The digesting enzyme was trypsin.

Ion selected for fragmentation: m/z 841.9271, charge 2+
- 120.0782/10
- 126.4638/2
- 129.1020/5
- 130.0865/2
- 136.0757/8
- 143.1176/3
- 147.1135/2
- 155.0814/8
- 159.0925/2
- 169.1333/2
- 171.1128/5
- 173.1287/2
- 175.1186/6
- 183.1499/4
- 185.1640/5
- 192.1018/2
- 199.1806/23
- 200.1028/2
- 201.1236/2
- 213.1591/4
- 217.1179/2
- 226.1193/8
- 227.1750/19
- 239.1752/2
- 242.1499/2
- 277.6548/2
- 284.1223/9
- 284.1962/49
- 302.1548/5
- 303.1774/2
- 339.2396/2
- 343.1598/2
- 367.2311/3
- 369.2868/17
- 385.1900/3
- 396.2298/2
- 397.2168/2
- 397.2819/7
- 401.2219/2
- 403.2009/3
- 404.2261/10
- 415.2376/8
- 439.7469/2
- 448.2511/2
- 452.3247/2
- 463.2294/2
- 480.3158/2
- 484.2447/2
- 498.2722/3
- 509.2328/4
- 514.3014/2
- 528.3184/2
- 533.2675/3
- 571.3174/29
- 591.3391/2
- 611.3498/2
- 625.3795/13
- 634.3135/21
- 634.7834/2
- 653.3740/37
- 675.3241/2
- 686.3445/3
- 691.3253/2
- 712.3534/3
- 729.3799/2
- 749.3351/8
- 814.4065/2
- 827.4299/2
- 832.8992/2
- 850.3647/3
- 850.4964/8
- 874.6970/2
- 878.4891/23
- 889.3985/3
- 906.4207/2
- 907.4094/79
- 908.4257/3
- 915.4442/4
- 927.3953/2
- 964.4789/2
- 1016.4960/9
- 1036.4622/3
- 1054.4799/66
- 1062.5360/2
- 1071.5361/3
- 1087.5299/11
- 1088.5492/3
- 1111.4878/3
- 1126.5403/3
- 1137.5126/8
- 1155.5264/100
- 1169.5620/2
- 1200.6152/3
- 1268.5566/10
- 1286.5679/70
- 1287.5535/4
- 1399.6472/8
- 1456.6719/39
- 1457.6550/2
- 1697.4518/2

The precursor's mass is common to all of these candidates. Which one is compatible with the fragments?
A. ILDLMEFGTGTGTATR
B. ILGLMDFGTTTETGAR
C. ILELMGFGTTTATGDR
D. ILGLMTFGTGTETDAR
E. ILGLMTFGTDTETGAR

Option E.

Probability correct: 99%
Marked peaks: y1+ (175.1186), y3+ (303.1774), y4+ (404.2261), y5+ (533.2675), y6+ (634.3135), y7+ (749.3351), y9+ (907.4094), y10+ (1054.4799), y11+ (1155.5264), y12+ (1286.5679), y13+ (1399.6472), y14+ (1456.6719), b2+ (227.1750), b3+ (284.1962), b4+ (397.2819), b5+ (528.3184), y9-H2O+ (889.3985), y10-H2O+ (1036.4622), y11-H2O+ (1137.5126), y12-H2O+ (1268.5566), y12-H2O++ (634.7834), y13-H2O++ (691.3253), a2+ (199.1806), a4+ (369.2868), int(LG-CO) (143.1176), int(LG) (171.1128), int(GLM) (302.1548), int(GLMT) (403.2009), int(LGLM) (415.2376), imm. F (120.0782)